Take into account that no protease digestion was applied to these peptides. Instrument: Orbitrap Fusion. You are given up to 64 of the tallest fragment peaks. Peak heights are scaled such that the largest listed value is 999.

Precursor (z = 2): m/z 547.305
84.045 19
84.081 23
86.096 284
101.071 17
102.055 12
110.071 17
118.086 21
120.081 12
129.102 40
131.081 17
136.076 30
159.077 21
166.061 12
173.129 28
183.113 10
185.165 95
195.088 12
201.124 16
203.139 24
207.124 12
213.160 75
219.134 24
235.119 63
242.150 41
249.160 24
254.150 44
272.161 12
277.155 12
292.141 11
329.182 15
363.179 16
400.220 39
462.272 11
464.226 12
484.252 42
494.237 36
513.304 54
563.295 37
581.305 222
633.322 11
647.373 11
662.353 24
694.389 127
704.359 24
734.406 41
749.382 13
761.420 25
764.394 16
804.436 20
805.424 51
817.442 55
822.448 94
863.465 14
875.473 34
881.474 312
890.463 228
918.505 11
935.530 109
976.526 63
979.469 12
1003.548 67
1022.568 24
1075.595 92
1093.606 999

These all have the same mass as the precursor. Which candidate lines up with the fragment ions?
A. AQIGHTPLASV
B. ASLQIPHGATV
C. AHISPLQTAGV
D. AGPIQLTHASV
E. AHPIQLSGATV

The answer is B. b and y ions matched: 3 for A, 15 for B, 3 for C, 3 for D and 6 for E.

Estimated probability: 99%
Ion assignments: 84.045 -> imm(Q-NH3); 86.096 -> imm(L/I); 101.071 -> imm(Q); 110.071 -> imm(H); 118.086 -> y1; 131.081 -> a2; 159.077 -> b2; 201.124 -> y2-H2O; 219.134 -> y2; 254.150 -> b3-H2O; 272.161 -> b3; 292.141 -> int PHG; 329.182 -> y4-H2O; 363.179 -> int PHGA; 400.220 -> b4; 464.226 -> int PHGAT; 484.252 -> y5; 513.304 -> b5; 563.295 -> y6-H2O; 581.305 -> y6; 694.389 -> y7; 804.436 -> b8; 805.424 -> y8-NH3; 822.448 -> y8; 875.473 -> b9; 918.505 -> y9-NH3; 935.530 -> y9; 976.526 -> b10; 1022.568 -> y10; 1093.606 -> precursor
Probably mixed in: KLYQEVEIA, charge 2, m/z 546.80; its peaks: 203.139 -> y2; 662.353 -> b5; 761.420 -> b6; 890.463 -> b7; 1003.548 -> b8